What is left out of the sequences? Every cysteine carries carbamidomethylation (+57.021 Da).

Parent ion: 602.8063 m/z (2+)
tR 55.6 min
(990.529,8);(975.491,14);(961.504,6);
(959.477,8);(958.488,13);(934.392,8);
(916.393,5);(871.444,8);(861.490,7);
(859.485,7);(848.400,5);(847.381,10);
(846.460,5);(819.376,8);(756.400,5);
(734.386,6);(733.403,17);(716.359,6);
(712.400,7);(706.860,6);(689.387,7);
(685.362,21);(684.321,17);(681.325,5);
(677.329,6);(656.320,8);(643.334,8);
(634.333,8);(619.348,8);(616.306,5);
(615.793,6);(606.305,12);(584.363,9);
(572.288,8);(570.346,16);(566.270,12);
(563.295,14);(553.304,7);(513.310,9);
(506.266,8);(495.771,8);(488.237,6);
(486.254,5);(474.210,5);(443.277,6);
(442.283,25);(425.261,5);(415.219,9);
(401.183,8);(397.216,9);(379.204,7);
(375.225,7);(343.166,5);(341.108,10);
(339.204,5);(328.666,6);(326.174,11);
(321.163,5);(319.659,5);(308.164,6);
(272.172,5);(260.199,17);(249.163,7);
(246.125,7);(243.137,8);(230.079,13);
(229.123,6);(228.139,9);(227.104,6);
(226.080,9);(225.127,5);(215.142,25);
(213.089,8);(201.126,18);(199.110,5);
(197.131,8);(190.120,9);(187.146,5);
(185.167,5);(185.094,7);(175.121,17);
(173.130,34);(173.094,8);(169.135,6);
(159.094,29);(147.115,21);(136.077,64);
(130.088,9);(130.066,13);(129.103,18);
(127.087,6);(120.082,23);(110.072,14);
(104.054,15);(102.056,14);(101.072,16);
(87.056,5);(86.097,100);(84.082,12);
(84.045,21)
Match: ENDLNLMDIK
P(correct): 99%
Close rivals: -
Chemical formula: C50H85N13O19S
Theoretical neutral mass: 1203.5805 Da
Precursor error: +14.5 ppm
Explained intensity: 28%
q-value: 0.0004
Protein's organism: Homo sapiens
Termini: one end was not made by the enzyme
Fragment ions: 84.045: imm. E-18; 84.082: imm. K-17; 86.097: imm. L/I; 87.056: imm. N; 102.056: a1; 104.054: imm. M; 129.103: y1-18; 130.088: y1-17; 147.115: y1; 226.080: b2-18; 260.199: y2; 341.108: b3-18; 375.225: y3; 506.266: y4; 619.348: y5; 681.325: b6-18; 716.359: y6-17; 733.403: y6; 846.460: y7; 961.504: y8

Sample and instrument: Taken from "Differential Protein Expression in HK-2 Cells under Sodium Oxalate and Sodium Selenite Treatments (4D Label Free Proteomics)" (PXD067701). The sample under study is from Homo sapiens. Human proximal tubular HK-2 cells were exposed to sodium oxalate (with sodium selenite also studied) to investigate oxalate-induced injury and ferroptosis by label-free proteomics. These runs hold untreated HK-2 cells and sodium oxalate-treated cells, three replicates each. The digesting enzyme was trypsin. The spectra come from Q Exactive, and fragmentation was by HCD.